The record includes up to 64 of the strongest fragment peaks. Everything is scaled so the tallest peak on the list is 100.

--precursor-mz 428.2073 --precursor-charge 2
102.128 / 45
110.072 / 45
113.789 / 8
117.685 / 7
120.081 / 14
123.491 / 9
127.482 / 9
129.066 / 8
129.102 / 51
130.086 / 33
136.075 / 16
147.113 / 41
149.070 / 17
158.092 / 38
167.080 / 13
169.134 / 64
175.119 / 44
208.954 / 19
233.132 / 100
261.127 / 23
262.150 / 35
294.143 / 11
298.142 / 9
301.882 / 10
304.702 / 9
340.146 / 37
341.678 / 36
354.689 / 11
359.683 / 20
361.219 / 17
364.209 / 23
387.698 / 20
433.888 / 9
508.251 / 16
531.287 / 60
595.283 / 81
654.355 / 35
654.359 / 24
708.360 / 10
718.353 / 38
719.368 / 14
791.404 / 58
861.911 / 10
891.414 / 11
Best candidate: M(ox)LSM(ox)VSR
Match confidence: 0.99
Modified residues: oxidation on M1 and oxidation on M4 | Chemical formula: C33H62N10O12S2 | Calculated monoisotopic mass: 854.3990 Da | Mass error: +1.2 ppm | Backbone bonds with an ion: 6 of 6 | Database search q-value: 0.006 | Species: Danio rerio | Precursor neutral mass: 854.400 Da
Peaks accounted for: 175.119 = y1; 262.150 = y2; 361.219 = y3; 508.251 = y4; 595.283 = y5; 298.142 = y5++; 708.360 = y6; 354.689 = y6++; 261.127 = b2; 158.092 = y1-NH3; 531.287 = y5-CH4SO; 233.132 = a2

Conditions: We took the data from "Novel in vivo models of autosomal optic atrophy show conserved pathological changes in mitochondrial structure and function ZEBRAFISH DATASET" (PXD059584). The analysed material came from Danio rerio. Sample details: material: larval heads. The digestion used trypsin. Instrument = Q Exactive. These are deconvoluted peaks, so an ion of higher charge, the precursor included, can appear at its 1+ m/z.